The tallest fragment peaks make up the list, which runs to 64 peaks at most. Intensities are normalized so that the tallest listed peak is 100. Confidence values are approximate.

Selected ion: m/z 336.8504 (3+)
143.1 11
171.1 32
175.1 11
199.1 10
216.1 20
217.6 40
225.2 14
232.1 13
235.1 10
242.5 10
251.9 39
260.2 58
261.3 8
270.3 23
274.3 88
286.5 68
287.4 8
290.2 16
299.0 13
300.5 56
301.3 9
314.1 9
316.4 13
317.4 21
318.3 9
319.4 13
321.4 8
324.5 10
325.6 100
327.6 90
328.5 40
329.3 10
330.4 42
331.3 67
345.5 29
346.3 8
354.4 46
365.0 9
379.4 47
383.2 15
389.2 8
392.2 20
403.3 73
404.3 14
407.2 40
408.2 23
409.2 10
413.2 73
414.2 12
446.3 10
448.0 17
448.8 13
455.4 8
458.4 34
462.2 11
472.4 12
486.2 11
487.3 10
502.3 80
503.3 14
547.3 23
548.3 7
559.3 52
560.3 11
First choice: QLLFGTDSK
Est. probability: 50%
Precursor neutral mass: 1007.529 Da
Marked peaks: 251.9 (b4²⁺) | 327.6 (y6²⁺) | 502.3 (b4) | 503.3 (b4 M+1) | 559.3 (b5) | 560.3 (b5 M+1)

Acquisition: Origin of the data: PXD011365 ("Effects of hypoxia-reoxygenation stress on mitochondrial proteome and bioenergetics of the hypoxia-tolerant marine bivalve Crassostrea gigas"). Sample source (organism): Magallana gigas. Recorded for this sample: material: gill mitochondria; extract: phosphoprotein-enriched mitochondrial proteins. The peptides come from proteins digested with trypsin. Fragment tolerance: 0.5 m/z.